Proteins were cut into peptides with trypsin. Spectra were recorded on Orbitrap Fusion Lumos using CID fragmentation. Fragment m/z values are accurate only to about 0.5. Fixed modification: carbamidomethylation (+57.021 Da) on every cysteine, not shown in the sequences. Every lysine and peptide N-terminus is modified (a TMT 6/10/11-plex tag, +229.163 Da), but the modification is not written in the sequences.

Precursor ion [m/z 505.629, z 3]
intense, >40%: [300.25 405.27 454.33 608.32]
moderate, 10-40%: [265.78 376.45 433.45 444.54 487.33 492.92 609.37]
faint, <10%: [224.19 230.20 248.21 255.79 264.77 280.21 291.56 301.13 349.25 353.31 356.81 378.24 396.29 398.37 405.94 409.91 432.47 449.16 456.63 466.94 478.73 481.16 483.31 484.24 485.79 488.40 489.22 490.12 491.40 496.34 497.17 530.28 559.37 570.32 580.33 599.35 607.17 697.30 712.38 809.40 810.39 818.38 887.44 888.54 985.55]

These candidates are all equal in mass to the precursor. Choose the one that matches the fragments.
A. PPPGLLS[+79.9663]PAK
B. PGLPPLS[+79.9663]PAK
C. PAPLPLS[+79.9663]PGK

PAPLPLS[+79.9663]PGK, choice C.

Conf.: near certain, 99%
Annotation: b4 at 608.32 | y6(2+) at 454.33 | y4-H3PO4(2+) at 300.25 | y6-H3PO4(2+) or y5(2+) at 405.27 | y3(2+) at 265.78 | y2 at 433.45 | y1 at 376.45 | b7-H3PO4(2+) at 444.54 | b8-H3PO4(2+) at 492.92 | b4 isotope at 609.37 | y3 at 530.28 | y4(2+) at 349.25 | y5-H3PO4 at 712.38 | b7-H3PO4 at 887.44 | b6 at 818.38 | b2 at 398.37 | b7 at 985.55 | b5(2+) at 353.31 | y6-H3PO4 at 809.40 | y8(2+) at 559.37 | b6(2+) at 409.91 | y4 at 697.30 | y4-H3PO4 at 599.35 | b7-H3PO4 isotope at 888.54